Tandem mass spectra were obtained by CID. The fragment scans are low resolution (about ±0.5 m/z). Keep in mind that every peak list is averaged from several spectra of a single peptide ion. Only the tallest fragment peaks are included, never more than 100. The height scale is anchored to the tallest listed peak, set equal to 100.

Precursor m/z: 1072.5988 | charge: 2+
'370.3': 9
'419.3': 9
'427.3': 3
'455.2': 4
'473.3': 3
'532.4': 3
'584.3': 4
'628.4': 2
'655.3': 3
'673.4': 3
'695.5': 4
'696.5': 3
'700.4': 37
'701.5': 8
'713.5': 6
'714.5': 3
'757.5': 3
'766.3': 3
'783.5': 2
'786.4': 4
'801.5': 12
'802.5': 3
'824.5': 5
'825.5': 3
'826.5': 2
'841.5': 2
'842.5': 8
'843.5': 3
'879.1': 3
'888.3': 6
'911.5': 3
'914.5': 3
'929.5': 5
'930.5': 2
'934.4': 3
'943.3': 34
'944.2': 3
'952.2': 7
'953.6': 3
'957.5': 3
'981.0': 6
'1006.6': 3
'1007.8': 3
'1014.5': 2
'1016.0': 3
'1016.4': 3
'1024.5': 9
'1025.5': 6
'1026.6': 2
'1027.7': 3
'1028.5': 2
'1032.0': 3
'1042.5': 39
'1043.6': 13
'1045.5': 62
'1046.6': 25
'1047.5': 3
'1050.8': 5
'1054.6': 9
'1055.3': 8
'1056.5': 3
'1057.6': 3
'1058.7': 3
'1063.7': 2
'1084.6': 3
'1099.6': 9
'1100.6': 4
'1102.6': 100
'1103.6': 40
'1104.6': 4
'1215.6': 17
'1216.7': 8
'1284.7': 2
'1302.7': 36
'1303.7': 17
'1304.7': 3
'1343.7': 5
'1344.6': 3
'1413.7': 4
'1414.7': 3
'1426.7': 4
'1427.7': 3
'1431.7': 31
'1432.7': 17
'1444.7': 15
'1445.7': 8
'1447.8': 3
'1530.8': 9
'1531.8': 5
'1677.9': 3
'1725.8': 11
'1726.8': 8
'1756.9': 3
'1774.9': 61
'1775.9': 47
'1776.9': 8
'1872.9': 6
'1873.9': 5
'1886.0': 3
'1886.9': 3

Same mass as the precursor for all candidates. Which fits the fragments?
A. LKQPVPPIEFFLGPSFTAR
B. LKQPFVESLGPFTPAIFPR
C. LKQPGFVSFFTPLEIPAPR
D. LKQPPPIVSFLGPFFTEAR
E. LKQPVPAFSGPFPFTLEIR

B: LKQPFVESLGPFTPAIFPR. b and y ions that find a matching peak: 7 for A, 26 for B, 7 for C, 6 for D and 9 for E.

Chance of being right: 99%
What each peak is:
- 370.3: b3+
- 419.3: y3+
- 532.4: y4+
- 695.5: b6-H2O+
- 700.4: y6+
- 701.5: y6+ 13C
- 713.5: b6+
- 714.5: b6+ 13C
- 783.5: y7-H2O+
- 801.5: y7+
- 802.5: y7+ 13C
- 824.5: b7-H2O+
- 842.5: b7+
- 843.5: b7+ 13C
- 911.5: b8-H2O+
- 929.5: b8+
- 1024.5: b9-H2O+
- 1042.5: b9+
- 1043.6: b9+ 13C
- 1045.5: y9+
- 1046.6: y9+ 13C
- 1084.6: y10-H2O+
- 1099.6: b10+
- 1100.6: b10+ 13C
- 1102.6: y10+
- 1103.6: y10+ 13C
- 1215.6: y11+
- 1216.7: y11+ 13C
- 1284.7: y12-H2O+
- 1302.7: y12+
- 1303.7: y12+ 13C
- 1343.7: b12+
- 1344.6: b12+ 13C
- 1413.7: y13-H2O+
- 1426.7: b13-H2O+
- 1431.7: y13+
- 1432.7: y13+ 13C
- 1444.7: b13+
- 1445.7: b13+ 13C
- 1530.8: y14+
- 1531.8: y14+ 13C
- 1677.9: y15+
- 1725.8: b16+
- 1726.8: b16+ 13C
- 1756.9: y16-H2O+
- 1774.9: y16+
- 1775.9: y16+ 13C
- 1872.9: b17+
- 1873.9: b17+ 13C
- 1886.0: y17-NH3+
- 1886.9: y17-NH3+ 13C